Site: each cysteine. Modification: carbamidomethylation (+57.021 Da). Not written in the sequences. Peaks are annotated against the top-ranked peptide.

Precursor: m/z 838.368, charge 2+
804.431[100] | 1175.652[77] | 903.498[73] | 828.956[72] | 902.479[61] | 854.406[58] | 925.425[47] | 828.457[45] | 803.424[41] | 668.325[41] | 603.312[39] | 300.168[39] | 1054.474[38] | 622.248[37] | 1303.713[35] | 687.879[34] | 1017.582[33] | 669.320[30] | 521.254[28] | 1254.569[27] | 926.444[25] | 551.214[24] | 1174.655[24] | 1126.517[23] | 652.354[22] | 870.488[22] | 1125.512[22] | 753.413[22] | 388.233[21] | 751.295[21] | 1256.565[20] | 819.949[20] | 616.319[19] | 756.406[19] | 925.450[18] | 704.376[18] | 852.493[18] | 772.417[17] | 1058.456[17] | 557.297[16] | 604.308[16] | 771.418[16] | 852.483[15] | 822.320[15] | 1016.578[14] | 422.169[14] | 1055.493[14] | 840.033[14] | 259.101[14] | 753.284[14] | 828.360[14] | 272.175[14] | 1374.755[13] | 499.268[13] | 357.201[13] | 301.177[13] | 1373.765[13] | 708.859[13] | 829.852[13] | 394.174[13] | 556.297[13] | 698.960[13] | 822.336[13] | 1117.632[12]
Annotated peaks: {"b3+": 259.101, "a4+": 394.174, "b4+": 422.169, "y5+": 521.254, "b5+": 551.214, "b6+": 622.248, "y6+": 668.325, "b7+": 751.295, "b8+": 822.320, "precursor-NH3++": 829.852, "y7+": 854.406, "y8+": 925.450, "y9+": 1054.474, "y10+": 1125.512, "y10+ isotope": 1126.517, "y11+": 1254.569}
Peptide call: SGNYEAEAWFSSEAK (prob. 99%)
Formula: C74H102N18O27 | Calculated monoisotopic mass: 1674.7162 Da | Backbone bonds with an ion: 8 of 14 | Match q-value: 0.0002 | Source protein: PCI domain-containing protein (NEF87_003698, A0ABY6HV68) | Organism: Candidatus Lokiarchaeum | Observed mass: 1674.721 Da

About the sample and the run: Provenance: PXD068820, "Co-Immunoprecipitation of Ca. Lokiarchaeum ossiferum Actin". Source organism: Candidatus Lokiarchaeum ossiferum. Conditions of this sample: material: formaldehyde-crosslinked cell lysate; treatment: anti-Lokiactin antibody pull-down; extract: immunoprecipitation, on-bead digest. Digested with trypsin. MS/MS acquired on timsTOF HT.